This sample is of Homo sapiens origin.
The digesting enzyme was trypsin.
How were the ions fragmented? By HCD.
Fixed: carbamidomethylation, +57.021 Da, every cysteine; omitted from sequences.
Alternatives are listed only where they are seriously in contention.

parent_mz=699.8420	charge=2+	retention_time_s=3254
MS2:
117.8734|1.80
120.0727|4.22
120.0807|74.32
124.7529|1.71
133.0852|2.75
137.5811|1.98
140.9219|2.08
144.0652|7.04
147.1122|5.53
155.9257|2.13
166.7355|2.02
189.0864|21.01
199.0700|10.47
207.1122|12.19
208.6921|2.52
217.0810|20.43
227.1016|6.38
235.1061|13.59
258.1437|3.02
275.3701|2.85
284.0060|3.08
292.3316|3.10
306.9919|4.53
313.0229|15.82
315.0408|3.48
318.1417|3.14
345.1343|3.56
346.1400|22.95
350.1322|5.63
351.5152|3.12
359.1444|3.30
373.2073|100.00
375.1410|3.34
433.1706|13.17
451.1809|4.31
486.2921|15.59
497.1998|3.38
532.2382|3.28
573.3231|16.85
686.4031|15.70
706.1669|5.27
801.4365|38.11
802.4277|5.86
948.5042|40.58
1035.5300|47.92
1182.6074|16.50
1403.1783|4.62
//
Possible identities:
1. DTFSFDISLPEK (high)
Mods: none; Precursor error: -1.4 ppm; Cleavages seen: 9 of 11; Source protein: Protein phosphatase 1 regulatory subunit 3B (PPP1R3B, Q86XI6); Residues: 190-201
Explained peaks: 147.1122: y1+ +K, 373.2073: y3+ +PE, 486.2921: y4+ +L, 573.3231: y5+ +S, 686.4031: y6+ +I, 801.4365: y7+ +D, 948.5042: y8+ +F, 1035.5300: y9+ +S, 1182.6074: y10+ +F, 217.0810: b2+ +DT, 451.1809: b4+ +FS, 258.1437: y2-H2O+, 199.0700: b2-H2O+, 346.1400: b3-H2O+, 433.1706: b4-H2O+, 189.0864: a2+, 207.1122: int. FS-CO, 227.1016: int. PE, 235.1061: int. FS, 350.1322: int. SFD, 497.1998: int. FSFD, 120.0807: F immonium